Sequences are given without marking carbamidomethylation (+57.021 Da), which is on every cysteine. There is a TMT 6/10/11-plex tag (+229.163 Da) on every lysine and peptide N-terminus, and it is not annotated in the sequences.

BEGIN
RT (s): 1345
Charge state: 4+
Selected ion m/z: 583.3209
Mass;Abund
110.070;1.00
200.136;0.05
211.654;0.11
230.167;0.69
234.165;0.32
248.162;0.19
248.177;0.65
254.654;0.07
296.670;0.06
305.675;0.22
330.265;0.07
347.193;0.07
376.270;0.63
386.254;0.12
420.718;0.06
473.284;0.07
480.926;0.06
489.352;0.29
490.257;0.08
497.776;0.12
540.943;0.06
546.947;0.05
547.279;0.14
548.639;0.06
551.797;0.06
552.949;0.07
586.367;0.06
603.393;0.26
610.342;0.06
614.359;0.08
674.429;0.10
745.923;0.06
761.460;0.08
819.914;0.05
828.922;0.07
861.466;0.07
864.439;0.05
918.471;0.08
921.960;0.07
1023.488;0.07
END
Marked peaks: y(1) = 376.270; y(2) = 489.352; y(3) = 603.393; y(4) = 674.429; y(5) = 761.460; b(9)^3 = 490.257; b(11)^2 = 828.922; b(11)^3 = 552.949; b(12)^2 = 864.439; y(3)-NH3 = 586.367; b(11)-H2O^2 = 819.914; int. KD = 473.284; imm(H) = 110.070; whole tag = 230.167
Putative IDs:
1. HKDTENSPTTSANLK (90%)
Elemental formula: C91[13C]12H171N24[15N]3O33 | Theoretical neutral mass: 2329.2846 Da | Precursor mass error: -12.9 ppm | Cleavages seen: 6 of 14 | Protein's organism: Mus musculus | Residues whose order the peaks leave open: H1-T9

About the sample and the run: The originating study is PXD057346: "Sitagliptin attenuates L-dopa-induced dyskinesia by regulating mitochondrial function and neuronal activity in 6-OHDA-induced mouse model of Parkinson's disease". Biological source: Mus musculus. Sample conditions: run type: fraction series; material: striatum; mixed conditions: vehicle + L-dopa and sitagliptin + L-dopa; fraction: fraction 01. The digesting enzyme was trypsin. The measurements used Orbitrap Exploris 240 as the mass spectrometer and HCD for fragmentation.